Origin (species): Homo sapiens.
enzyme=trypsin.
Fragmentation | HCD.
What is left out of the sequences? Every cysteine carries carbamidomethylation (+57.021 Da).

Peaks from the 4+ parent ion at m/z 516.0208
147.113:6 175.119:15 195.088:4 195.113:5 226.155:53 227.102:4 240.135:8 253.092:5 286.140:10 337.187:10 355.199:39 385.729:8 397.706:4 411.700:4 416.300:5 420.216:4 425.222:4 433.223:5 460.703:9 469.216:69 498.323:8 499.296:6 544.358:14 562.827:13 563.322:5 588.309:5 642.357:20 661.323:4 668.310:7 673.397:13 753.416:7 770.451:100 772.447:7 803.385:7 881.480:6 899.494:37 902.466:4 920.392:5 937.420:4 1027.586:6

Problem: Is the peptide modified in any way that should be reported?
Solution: No reportable modification.

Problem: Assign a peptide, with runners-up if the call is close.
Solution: RRGEEGHDPKEPEQLRK, probability 99%

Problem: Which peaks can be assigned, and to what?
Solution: 147.113 y1+, 195.088 GH internal, 226.155 PK internal, 227.102 EP internal, 253.092 HD internal, 337.187 PKE-H2O internal, 355.199 PKE internal, 385.729 y6++, 411.700 b7++, 416.300 y3+, 460.703 b8-NH3++, 469.216 b8++, 544.358 y4+, 562.827 y9++, 668.310 b6-NH3+, 673.397 y5+, 753.416 y6-NH3+, 770.451 y6+, 881.480 y7-H2O+, 899.494 y7+, 920.392 b8-NH3+, 937.420 b8+, 1027.586 y8+